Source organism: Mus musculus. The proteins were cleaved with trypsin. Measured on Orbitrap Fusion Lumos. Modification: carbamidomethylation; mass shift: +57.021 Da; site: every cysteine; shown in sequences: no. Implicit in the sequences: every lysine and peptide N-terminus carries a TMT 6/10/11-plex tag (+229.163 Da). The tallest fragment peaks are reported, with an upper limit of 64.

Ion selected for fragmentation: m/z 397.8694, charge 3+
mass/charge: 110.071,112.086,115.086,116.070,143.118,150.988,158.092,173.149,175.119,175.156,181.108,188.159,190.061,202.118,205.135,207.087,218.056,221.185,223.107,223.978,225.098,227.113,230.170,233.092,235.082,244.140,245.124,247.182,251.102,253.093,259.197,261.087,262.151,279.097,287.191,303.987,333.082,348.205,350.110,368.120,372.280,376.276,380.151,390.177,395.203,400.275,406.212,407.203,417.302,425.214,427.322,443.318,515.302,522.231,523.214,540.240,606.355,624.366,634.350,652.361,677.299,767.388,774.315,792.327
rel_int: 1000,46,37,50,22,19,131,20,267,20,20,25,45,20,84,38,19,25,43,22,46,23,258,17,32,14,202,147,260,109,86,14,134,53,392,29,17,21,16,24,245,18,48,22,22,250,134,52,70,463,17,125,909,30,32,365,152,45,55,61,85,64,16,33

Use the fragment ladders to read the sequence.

For precursor m/z 397.8694 and charge 3+: neutral mass 1190.586 Da.

Take water plus a proton (19.018) as the start and read the y series from the C-terminus:
y1 175.119: +156.101 = R
y2 262.151: +87.032 = S
y3 425.214: +163.063 = Y
y4 540.240: +115.026 = D
y5 677.299: +137.059 = H
y6 792.327: +115.028 = D
Last y ion to MH+: 399.27 = a gap consistent with A + V, or G + L/I, after taking off the terminal +229.16

b series, N-terminal residue first, counted from a proton (1.007):
b1 287.191: +286.184 = G with the terminal +229.16
b2 400.275: +113.084 = L/I
b3 515.302: +115.027 = D
b4 652.361: +137.059 = H
b5 767.388: +115.027 = D
Gap from the last b ion to MH+ - H2O: 406.20 = an open gap

The match is the peptide GLDHDYSR. Its calculated mass is 1190.588 Da. Note that the steps do not separate L from I.

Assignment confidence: 99%
Fragment assignments: imm(H) (110.071); imm(R-NH3) (112.086); y1-NH3 (158.092); y1 (175.119); int(YS-CO) (223.107); int(DH-CO) (225.098); whole tag (230.170); int(YS-H2O) (233.092); y2-H2O (244.140); y2-NH3 (245.124); int(YS) (251.102); int(DH) (253.093); a1 (259.197); y2 (262.151); int(DY) (279.097); b1 (287.191); int(DHD) (368.120); a2 (372.280); b2 (400.275); y3-H2O (407.203); y3 (425.214); b3 (515.302); y4-H2O (522.231); y4-NH3 (523.214); y4 (540.240); a4 (624.366); b4-H2O (634.350); b4 (652.361); y5 (677.299); b5 (767.388); y6-H2O (774.315); y6 (792.327)